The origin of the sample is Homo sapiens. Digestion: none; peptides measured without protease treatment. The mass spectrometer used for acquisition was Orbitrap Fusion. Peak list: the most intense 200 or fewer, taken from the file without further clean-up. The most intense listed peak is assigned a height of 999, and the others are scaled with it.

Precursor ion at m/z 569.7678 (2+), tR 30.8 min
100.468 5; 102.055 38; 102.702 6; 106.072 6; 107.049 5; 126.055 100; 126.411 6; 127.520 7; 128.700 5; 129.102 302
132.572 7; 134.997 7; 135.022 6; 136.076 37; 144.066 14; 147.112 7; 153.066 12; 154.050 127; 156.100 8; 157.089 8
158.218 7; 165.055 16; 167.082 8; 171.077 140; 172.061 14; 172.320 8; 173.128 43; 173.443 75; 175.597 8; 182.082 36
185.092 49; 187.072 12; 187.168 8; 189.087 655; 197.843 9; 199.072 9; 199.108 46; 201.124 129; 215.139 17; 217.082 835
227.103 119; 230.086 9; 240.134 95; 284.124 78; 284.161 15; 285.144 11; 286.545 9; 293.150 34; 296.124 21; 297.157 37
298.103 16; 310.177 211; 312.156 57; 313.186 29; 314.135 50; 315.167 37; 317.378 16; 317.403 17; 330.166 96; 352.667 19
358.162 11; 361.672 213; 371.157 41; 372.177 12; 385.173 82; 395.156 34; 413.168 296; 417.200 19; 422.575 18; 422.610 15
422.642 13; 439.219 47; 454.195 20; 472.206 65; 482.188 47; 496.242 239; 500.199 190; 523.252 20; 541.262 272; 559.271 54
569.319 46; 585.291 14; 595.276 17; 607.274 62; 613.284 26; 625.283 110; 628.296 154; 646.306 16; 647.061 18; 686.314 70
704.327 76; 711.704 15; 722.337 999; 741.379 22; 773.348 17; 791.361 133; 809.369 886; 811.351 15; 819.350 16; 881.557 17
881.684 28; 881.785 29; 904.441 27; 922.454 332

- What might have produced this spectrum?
  SEISPEGEKY
Reliability: high

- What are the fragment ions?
  182.082	y1
310.177	y2
439.219	y3
496.242	y4
625.283	y5
722.337	y6
361.672	y6(2+)
809.369	y7
922.454	y8
217.082	b2
330.166	b3
417.200	b4
293.150	y2-17
607.274	y5-18
704.327	y6-18
352.667	y6-18(2+)
791.361	y7-18
904.441	y8-18
199.072	b2-18
312.156	b3-18
811.351	b8-18
189.087	a2
167.082	SP-18 internal
173.128	IS-28 internal
185.092	SP internal
187.072	EG internal
199.108	PE-28 internal
201.124	IS internal
227.103	PE internal
284.124	PEG internal
296.124	SPE-18 internal
297.157	GEK-18 internal
314.135	SPE internal
315.167	GEK internal
371.157	SPEG internal
413.168	PEGE internal
541.262	PEGEK internal
102.055	Imm-E
136.076	Imm-Y